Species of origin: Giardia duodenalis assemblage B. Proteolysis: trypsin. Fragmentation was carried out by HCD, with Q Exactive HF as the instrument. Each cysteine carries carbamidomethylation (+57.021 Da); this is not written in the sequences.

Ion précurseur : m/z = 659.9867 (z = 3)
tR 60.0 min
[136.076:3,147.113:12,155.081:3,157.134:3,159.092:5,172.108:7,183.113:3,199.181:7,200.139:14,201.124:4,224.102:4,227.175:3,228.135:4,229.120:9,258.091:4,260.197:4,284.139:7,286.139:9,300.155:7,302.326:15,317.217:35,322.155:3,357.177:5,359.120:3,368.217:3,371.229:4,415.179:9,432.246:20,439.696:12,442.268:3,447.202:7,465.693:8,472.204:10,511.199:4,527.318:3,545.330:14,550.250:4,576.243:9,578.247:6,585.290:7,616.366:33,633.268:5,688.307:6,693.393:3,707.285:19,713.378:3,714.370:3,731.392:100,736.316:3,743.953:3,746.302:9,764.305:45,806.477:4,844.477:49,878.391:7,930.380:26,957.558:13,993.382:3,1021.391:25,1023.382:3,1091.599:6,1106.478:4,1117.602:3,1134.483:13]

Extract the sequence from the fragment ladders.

A precursor at m/z 659.9867 with charge 3+ means a neutral mass of 1976.938 Da.

y series, read from the C-terminus, beginning at water plus a proton (19.018):
y1 147.113: +128.095 = K
y2 260.197: +113.084 = L/I
y3 317.217: +57.020 = G
y4 432.246: +115.029 = D
y5 545.330: +113.084 = L/I
y6 616.366: +71.036 = A
y7 731.392: +115.026 = D
y8 844.477: +113.085 = L/I
y9 957.558: +113.081 = L/I
y10 1117.602: +160.044 = C(+57.02)
Step from the last y ion to MH+: 860.34 = a gap, left open

b series, read from the N-terminus, starting from a proton (1.007):
b? 415.179: +414.172 = a gap, left open
b? 578.247: +163.068 = Y
b? 707.285: +129.038 = E
b? 764.305: +57.020 = G
b? 1021.391: +257.086 = a mass that would fit C(+57.02) + P, or E + Q
b? 1134.483: +113.092 = L/I

b 764.305 plus y 1117.602 differs from the neutral mass plus two protons by 97.05 = P

Sequence with mass gaps: (414.172 Da)YEGPCLLDALDGLK. L is written for L/I.

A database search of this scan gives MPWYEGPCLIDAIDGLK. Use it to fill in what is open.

MPW accounts for the 414.172 gap (calc. 414.173).
Calculated mass 1976.938 Da; observed 1976.938 Da.

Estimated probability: 99%
Peak annotations: immonium Y at 136.08; y1 at 147.11; GP internal at 155.08; immonium W at 159.09; LI-CO internal at 199.18; ID-CO internal at 201.12; LI internal at 227.18; ID internal at 229.12; PC internal at 258.09; y2 at 260.20; PW internal at 284.14; IDG internal at 286.14; IDA internal at 300.16; y3 at 317.22; AIDG internal at 357.18; b3 at 415.18; y4 at 432.25; PWY internal at 447.20; y5-H2O at 527.32; y5 at 545.33; a4 at 550.25; PWYE internal at 576.24; b4 at 578.25; y6 at 616.37; PWYEG internal at 633.27; b5 at 707.29; y7-H2O at 713.38; y7-NH3 at 714.37; y7 at 731.39; a6 at 736.32; b6-H2O at 746.30; b6 at 764.31; y8 at 844.48; y9 at 957.56; b8 at 1021.39; a9 at 1106.48; y10 at 1117.60; b9 at 1134.48